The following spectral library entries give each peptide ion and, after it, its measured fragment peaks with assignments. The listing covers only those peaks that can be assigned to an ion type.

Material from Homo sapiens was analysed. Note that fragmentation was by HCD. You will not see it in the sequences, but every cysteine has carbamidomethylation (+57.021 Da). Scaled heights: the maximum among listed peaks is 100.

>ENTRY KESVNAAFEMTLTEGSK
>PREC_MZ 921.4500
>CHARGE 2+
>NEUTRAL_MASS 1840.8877
[120.081] 39 (imm F)
[129.102] 87 (y1-H2O)
[130.086] 36 (y1-NH3)
[147.112] 48 (y1)
[186.087] 20 (internal NA)
[191.117] 12 (internal AF-CO)
[215.083] 8 (internal MT-H2O)
[219.113] 7 (internal AF)
[233.093] 8 (internal MT)
[234.144] 54 (y2)
[240.132] 38 (b2-H2O)
[258.144] 16 (b2)
[291.165] 68 (y3)
[416.248] 11 (a4)
[420.206] 14 (y4)
[444.243] 9 (b4)
[521.253] 35 (y5)
[541.254] 10 (b5-NH3)
[629.322] 20 (b6)
[700.356] 15 (b7)
[735.385] 30 (y7)
[847.429] 15 (b8)
[866.422] 38 (y8)
[912.441] 36 (parent-H2O++)
[995.467] 52 (y9)
[1142.543] 77 (y10)
[1208.541] 56 (b11)
[1213.572] 100 (y11)
[1284.613] 48 (y12)
[1321.633] 14 (b12)
[1398.655] 61 (y13)
[1551.715] 18 (b14)
[1584.747] 40 (y15)
ID confidence: almost certain, 99%